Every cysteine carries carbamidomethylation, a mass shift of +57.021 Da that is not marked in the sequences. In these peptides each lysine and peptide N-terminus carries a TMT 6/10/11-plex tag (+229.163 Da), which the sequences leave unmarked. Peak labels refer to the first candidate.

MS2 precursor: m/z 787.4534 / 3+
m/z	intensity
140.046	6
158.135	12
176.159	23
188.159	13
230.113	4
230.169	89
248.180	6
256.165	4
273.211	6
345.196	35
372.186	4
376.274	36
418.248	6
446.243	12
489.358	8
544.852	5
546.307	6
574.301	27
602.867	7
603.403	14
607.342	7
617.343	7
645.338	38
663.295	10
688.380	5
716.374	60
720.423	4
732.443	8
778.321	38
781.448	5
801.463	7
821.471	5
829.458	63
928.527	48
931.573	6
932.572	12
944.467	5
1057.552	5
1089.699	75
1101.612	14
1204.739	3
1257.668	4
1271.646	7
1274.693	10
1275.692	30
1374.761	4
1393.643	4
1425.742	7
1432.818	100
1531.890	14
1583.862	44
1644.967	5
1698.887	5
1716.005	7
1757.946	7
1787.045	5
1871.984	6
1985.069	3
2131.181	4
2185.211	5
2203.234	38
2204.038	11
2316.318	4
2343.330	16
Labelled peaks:
y1	376.27
y2	489.36
y3	603.40
y4	732.44
y5	1089.70
y6++	602.87
y8	1432.82
y9	1531.89
y10	1644.97
y11	1716.01
y12	1787.05
b1	345.20
b2	446.24
b3	574.30
b4	645.34
b5	716.37
b6	829.46
b7	928.53
b10	1271.65
b12	1757.95
b13	1871.98
b14	1985.07
a2	418.25
a3	546.31
a4	617.34
a5	688.38
a6	801.46
precursor-H2O+++	781.45
internal TQ	230.11
internal AAL	256.17
internal TQAA	372.19
internal PMDKEN	944.47
whole tag	230.17
Assignment: DTQAALVPMDKENIK
Match confidence: 99%
Competing matches: none in contention
Elemental formula: C95[13C]12H181N22[15N]3O31S
Monoisotopic mass: 2359.3390 Da
Precursor mass error: -0.3 ppm
From protein: VWFA domain-containing protein (NEMVEDRAFT_v1g207953, A7S7E3)
Position in protein: 5658-5672
Species: Nematostella vectensis
Order not fixed by the main ion series: P8-M9

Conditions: The sample analysed here came from Nematostella vectensis. Recorded for this sample: material: decellularized mesoglea (extracellular matrix). Protein digestion was performed with trypsin. Acquisition was done on Q Exactive.